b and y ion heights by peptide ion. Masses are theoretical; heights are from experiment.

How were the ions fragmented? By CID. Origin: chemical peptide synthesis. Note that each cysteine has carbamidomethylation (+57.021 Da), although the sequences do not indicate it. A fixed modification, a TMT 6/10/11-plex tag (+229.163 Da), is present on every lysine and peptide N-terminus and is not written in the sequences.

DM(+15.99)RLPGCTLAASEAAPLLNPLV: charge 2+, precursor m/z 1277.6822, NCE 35
1114.0742: 100 b19++
895.4423: 34 b15++
1789.8774: 33 b15
1057.0527: 29 b18++
1000.5107: 28 b17++
1219.1427: 21 b21++
765.4869: 17 y7
859.9238: 12 b14++
824.4052: 11 b13++
1162.6006: 11 b20++
1105.5873: 9 y21++
1431.7285: 7 b11
1718.8403: 7 b14
943.9688: 6 b16++
1360.6914: 6 b10
1647.8032: 6 b13
648.3337: 5 b3
761.4177: 5 b4
836.5240: 5 y8
1793.9467: 4 y18
442.2660: 2 y4
716.3679: 2 b11++
1518.7606: 2 b12
2000.0143: 2 b17
759.8839: 1 b12++
907.5612: 1 y9
1123.6357: 1 y11
1289.6543: 1 b9

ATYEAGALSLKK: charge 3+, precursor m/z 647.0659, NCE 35
893.4566: 100 b7
819.9952: 38 y11++
623.4184: 32 y8++
782.4610: 22 b11++
467.3285: 20 y4++
694.3609: 19 b4
769.4713: 18 y10++
933.6497: 15 y4
376.2757: 14 y1
523.8705: 13 y5++
733.5336: 13 y2
687.9397: 12 y9++
587.8998: 11 y7++
822.4195: 10 b6
846.6177: 9 y3
301.2073: 8 b1
423.8125: 7 y3++
765.3980: 7 b5
1006.5406: 7 b8
402.2550: 6 b2
565.3184: 6 b3
559.3891: 5 y6++
367.2704: 4 y2++
1046.7338: 4 y5
1093.5728: 3 b9
1174.7924: 3 y7
1245.8295: 2 y8

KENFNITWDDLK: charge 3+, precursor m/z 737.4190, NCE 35
861.4486: 100 b10++
602.8582: 89 b6++
546.3161: 85 b5++
489.3598: 71 y2
1006.5406: 49 y6
653.3820: 46 b7++
905.4930: 46 y5
604.3867: 44 y3
719.4137: 39 y4
803.9351: 37 b9++
376.2757: 19 y1
415.7604: 11 b3++
358.7390: 10 b2++
746.4216: 10 b8++
917.9906: 8 b11++
716.4707: 7 b2
1091.6250: 7 b5
1119.6248: 7 y7
1204.7090: 6 b6
587.4281: 4 b1
830.5136: 4 b3
1233.6677: 4 y8
1305.7567: 4 b7
977.5820: 3 b4
294.2177: 2 b1++
747.8931: 1 y10++
812.4144: 1 y11++
1380.7361: 1 y9
1494.7791: 1 y10

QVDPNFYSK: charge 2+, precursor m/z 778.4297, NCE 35
572.3242: 100 b3
984.5352: 99 y6
358.2288: 11 b1
1099.5621: 8 y7
457.2972: 7 b2
1198.6306: 7 y8
463.3078: 6 y2
626.3711: 5 y3
376.2757: 3 y1
930.4882: 3 b6
1093.5516: 3 b7
773.4395: 2 y4
1180.5836: 2 b8
887.4824: 1 y5